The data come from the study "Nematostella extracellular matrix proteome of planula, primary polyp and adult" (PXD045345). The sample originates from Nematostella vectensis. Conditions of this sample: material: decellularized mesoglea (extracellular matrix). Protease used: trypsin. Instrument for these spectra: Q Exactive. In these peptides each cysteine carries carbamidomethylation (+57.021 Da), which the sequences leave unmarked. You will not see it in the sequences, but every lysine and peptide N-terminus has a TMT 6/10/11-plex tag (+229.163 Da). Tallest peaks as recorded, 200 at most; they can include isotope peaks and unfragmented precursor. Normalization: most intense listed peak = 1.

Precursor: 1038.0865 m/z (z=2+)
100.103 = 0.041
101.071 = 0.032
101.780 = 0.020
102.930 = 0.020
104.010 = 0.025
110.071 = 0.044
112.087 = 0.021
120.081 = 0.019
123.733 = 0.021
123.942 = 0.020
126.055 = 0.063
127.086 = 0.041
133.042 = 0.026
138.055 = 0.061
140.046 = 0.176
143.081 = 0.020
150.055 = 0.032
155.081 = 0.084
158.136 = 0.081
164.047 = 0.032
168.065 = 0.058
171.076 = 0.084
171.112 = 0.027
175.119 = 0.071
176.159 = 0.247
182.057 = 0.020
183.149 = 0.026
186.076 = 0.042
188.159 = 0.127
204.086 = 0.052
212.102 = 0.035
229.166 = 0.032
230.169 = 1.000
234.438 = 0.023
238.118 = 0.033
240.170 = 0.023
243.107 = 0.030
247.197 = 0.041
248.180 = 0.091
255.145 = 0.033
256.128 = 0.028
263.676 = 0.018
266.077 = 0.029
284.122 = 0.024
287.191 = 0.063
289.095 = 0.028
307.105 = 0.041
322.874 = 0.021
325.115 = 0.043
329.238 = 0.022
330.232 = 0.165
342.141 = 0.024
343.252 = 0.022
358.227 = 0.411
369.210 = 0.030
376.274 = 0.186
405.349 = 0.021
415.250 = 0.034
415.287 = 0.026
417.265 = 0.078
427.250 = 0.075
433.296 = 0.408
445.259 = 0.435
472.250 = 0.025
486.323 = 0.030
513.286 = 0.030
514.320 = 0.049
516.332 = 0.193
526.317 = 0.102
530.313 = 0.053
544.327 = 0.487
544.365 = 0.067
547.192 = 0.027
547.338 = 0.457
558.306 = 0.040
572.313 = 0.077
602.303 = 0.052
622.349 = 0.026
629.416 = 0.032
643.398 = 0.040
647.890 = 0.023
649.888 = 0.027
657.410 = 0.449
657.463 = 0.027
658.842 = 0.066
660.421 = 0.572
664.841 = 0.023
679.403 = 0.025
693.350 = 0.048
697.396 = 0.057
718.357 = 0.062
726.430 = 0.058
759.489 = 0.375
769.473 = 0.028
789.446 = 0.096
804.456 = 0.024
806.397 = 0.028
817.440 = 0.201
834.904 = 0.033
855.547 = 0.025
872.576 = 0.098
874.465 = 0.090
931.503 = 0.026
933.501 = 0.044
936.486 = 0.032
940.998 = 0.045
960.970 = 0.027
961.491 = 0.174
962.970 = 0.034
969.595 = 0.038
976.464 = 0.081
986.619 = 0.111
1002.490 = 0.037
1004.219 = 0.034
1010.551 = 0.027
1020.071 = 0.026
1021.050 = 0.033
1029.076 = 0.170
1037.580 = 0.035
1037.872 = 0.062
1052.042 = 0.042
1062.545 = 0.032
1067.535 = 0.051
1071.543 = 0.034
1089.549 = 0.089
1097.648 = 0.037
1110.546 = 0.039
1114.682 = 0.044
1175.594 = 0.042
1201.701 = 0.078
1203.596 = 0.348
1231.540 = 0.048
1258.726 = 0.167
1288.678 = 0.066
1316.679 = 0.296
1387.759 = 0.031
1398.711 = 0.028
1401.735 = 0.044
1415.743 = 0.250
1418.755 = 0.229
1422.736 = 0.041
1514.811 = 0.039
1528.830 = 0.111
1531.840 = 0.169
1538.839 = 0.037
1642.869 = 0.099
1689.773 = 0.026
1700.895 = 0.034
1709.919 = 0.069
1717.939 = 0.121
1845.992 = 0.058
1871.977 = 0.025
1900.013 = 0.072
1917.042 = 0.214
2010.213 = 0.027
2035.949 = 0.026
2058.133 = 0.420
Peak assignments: 376.274 [y(1)+ +K], 433.296 [y(2)+ +G], 547.338 [y(3)+ +N], 660.421 [y(4)+ +L], 759.489 [y(5)+ +V], 872.576 [y(6)+ +I], 986.619 [y(7)+ +N], 1114.682 [y(8)+ +Q], 1201.701 [y(9)+ +S], 1258.726 [y(10)+ +G], 1418.755 [y(11)+ +C], 1531.840 [y(12)+ +L], 1717.939 [y(14)+ +SV], 358.227 [b(1)+ +Q], 445.259 [b(2)+ +S], 544.327 [b(3)+ +V], 657.410 [b(4)+ +L], 817.440 [b(5)+ +C], 874.465 [b(6)+ +G], 961.491 [b(7)+ +S], 1089.549 [b(8)+ +Q], 1203.596 [b(9)+ +N], 1316.679 [b(10)+ +I], 1415.743 [b(11)+ +V], 1528.830 [b(12)+ +L], 1642.869 [b(13)+ +N], 415.287 [y(2)-H2O+], 530.313 [y(3)-NH3+], 643.398 [y(4)-NH3+], 855.547 [y(6)-NH3+], 969.595 [y(7)-NH3+], 1097.648 [y(8)-NH3+], 1401.735 [y(11)-NH3+], 1514.811 [y(12)-NH3+], 427.250 [b(2)-H2O+], 526.317 [b(3)-H2O+], 1071.543 [b(8)-H2O+], 1398.711 [b(11)-NH3+], 330.232 [a(1)+], 417.265 [a(2)+], 516.332 [a(3)+], 629.416 [a(4)+], 789.446 [a(5)+], 933.501 [a(7)+], 1175.594 [a(9)+], 1288.678 [a(10)+], 1387.759 [a(11)+], 1029.076 [prec-H2O++], 243.107 [internal QN], 101.071 [imm Q], 133.042 [imm C(cam)], 230.169 [tag ion]
ID: QSVLCGSQNIVLNGK 0.99
Chemical formula: C83[13C]8H157N23[15N]2O27S; Share of listed intensity explained: 64%; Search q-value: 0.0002; Protein match: Dynactin subunit 5 (NEMVEDRAFT_v1g169487, A7SE03); Protein positions: 25-39; Precursor neutral mass: 2074.158 Da; Order taken from the database: none